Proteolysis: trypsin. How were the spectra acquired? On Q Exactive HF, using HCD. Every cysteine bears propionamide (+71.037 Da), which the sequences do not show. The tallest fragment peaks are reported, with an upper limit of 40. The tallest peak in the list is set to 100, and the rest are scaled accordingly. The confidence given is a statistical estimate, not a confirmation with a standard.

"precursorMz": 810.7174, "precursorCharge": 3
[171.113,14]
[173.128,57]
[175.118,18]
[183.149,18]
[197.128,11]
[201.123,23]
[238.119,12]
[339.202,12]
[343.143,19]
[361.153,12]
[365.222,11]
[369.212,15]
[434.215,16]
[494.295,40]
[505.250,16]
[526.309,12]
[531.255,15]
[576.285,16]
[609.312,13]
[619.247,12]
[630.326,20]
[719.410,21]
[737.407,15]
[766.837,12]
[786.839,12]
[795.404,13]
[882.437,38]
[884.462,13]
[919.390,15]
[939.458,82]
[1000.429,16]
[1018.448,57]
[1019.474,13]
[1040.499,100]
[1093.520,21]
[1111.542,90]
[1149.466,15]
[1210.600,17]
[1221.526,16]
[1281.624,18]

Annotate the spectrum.
m/z 494.295: y4
m/z 795.404: y6 +WD
m/z 882.437: y7 +S
m/z 939.458: y8 +G
m/z 1040.499: y9 +T
m/z 1111.542: y10 +A
m/z 1210.600: y11 +V
m/z 1281.624: y12 +A
m/z 361.153: b3 +VSC
m/z 531.255: b5 +LG
m/z 630.326: b6 +V
m/z 1018.448: b10
m/z 1093.520: y10-H2O
m/z 343.143: b3-H2O
m/z 1000.429: b10-H2O
m/z 171.113: int LG
m/z 173.128: int VT-CO
m/z 201.123: int VT

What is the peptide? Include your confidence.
{"VSCLGVTDDGMAVATGSWDSFLK": "high, 99%"}

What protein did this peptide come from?
Guanine nucleotide-binding protein G(I)/G(S)/G(T) subunit beta-2 (GNB2, P62879), residues 315 to 337 (other genes whose proteins hold it: 1).

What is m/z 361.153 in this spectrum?
What appears at m/z 361.153 is b3, namely the first 3 residues (VSC), charge 1+.